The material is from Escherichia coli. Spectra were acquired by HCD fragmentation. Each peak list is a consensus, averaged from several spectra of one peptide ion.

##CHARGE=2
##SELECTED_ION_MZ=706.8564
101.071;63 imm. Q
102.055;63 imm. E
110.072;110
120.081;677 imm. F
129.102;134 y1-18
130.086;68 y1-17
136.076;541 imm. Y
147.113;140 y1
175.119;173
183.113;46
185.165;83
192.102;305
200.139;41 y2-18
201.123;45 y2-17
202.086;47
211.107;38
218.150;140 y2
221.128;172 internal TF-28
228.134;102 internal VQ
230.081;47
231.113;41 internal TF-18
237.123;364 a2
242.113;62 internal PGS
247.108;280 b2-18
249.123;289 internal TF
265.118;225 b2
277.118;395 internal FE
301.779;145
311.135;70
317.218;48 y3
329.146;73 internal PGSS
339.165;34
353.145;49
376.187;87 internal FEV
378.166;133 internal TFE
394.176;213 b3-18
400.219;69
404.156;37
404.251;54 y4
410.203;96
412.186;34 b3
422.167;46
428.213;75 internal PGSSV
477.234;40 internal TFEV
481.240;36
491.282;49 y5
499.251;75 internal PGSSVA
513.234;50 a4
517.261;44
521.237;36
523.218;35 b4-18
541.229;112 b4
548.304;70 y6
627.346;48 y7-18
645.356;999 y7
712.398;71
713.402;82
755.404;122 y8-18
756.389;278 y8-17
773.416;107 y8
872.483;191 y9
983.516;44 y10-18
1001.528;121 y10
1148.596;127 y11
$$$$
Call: YTFEVQPGSSVAK
Confidence: 99%
From protein: Putative glycoside/cation symporter YagG (yagG, P75683) | Position in protein: 206-218 | Organism: Escherichia coli